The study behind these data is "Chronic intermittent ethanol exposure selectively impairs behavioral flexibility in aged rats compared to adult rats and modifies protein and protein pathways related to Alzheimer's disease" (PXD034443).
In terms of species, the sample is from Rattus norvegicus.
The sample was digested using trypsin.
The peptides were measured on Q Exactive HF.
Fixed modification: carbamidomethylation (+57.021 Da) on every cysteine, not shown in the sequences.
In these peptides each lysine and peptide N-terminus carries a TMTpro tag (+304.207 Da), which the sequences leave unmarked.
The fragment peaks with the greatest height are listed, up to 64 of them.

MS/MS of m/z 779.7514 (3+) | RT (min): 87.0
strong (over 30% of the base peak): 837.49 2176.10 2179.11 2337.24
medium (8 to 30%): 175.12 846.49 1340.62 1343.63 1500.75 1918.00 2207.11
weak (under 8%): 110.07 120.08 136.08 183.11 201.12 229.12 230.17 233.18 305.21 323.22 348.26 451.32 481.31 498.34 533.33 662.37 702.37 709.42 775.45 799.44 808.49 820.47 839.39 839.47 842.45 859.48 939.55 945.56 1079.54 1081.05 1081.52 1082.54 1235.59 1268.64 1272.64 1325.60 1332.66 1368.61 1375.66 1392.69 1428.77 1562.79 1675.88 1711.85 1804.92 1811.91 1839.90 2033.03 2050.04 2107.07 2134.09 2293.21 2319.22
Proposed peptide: DLELAVPGTYDPNQPIIR, carrying a sodium ion in place of a proton (+21.982 Da) at an undetermined site - fairly confident
Peak annotations: 136.08 Y immonium; 175.12 y1; 305.21 intact tag; 481.31 y4-NH3; 498.34 y4; 533.33 b2; 662.37 b3; 775.45 b4; 820.47 y7-NH3; 837.49 y7; 846.49 b5; 945.56 b6; 1375.66 y12-NH3; 1392.69 y12; 1500.75 b11; 1562.79 y14; 1675.88 y15; 1711.85 b13; 1804.92 y16; 1811.91 a14; 1839.90 b14; 1918.00 y17; 2033.03 b16-NH3; 2050.04 b16; 2337.24 p